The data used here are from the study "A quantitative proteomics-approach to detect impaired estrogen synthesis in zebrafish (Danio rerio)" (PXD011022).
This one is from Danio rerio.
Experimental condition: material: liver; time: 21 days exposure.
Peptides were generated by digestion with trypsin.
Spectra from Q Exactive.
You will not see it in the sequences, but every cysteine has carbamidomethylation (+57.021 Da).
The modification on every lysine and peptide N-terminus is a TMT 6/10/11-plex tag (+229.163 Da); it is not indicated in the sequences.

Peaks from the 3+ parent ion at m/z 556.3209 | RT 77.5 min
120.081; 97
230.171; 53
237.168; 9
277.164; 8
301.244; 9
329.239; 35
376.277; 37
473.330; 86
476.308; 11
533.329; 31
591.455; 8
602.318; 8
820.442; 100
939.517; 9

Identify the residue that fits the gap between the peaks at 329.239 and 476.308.
With a residue mass of 147.068, phenylalanine (F) matches the gap of 147.069.

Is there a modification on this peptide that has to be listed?
None.

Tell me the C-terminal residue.
The residue is lysine (K).

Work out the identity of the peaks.
  120.081 imm F
  230.171 tag ion
  237.168 y2^2
  301.244 a1
  329.239 b1
  376.277 y1
  473.330 y2
  476.308 b2
  533.329 b3
  820.442 b6

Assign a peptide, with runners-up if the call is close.
VFGATDFLNPK
Estimated confidence: 0.99
Runners-up: none

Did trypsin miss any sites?
No missed cleavages.

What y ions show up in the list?
y1 and y2.

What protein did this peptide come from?
Alcohol dehydrogenase 8a (adh8a, Q6P0S5), residues 235 to 245 (other genes whose proteins hold it: 1).